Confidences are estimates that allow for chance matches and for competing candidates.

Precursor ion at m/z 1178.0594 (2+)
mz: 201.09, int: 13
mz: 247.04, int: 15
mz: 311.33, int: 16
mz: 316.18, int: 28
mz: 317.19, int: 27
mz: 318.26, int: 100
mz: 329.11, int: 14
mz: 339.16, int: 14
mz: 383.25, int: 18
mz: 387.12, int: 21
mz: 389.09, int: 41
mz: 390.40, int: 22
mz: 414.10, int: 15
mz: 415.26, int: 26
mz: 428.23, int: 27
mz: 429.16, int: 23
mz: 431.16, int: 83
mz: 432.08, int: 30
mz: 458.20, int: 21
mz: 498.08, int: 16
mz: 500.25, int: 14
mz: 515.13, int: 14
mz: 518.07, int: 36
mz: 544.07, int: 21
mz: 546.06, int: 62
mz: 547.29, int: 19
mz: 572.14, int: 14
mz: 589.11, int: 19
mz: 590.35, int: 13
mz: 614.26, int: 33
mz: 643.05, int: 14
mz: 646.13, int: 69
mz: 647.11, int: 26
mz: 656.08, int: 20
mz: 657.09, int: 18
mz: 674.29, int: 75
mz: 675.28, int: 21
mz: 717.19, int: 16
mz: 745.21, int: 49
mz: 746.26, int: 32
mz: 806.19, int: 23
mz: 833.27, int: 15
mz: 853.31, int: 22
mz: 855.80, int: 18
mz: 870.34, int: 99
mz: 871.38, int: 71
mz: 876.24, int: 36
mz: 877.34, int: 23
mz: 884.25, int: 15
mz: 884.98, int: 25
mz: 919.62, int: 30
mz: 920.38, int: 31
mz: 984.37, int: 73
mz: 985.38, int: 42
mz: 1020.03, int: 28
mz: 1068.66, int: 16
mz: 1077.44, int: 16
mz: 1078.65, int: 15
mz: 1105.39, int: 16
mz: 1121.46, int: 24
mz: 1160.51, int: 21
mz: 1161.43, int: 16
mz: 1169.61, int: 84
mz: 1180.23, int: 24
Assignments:
431.16 → y4
546.06 → y5 +D
674.29 → y6 +Q
870.34 → y8 +PV
984.37 → y9 +N
1121.46 → y10 +H
919.62 → y18++
389.09 → b4
518.07 → b5 +E
589.11 → b6 +A
646.13 → b7 +G
745.21 → b8 +V
876.24 → b9 +M
414.10 → y4-NH3
853.31 → y8-NH3
717.19 → a8
432.08 → y4 iso1
647.11 → b7 iso1
675.28 → y6 iso1
871.38 → y8 iso1
877.34 → b9 iso1
985.38 → y9 iso1
Match: AMDAEAGVMISASHNPVQDNGIK (0.99)
Modifications: none
Monoisotopic mass: 2354.0995 Da
Precursor error: +2.0 ppm
Species: Bacillus subtilis
Observed mass: 2354.104 Da
Stretches of unproven order: A1-A4, I10-S13, P16-V17, N20-K23

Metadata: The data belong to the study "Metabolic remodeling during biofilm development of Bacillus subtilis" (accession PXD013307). This sample is of Bacillus subtilis subsp. subtilis NCIB 3610 = ATCC 6051 = DSM 10 origin. The sample: strain: NCIB 3610; material: pellicle biofilm cells; time: 28 h. The proteins had been digested by trypsin. Fragmentation by HCD. The fragment scans are low resolution (about ±0.5 m/z).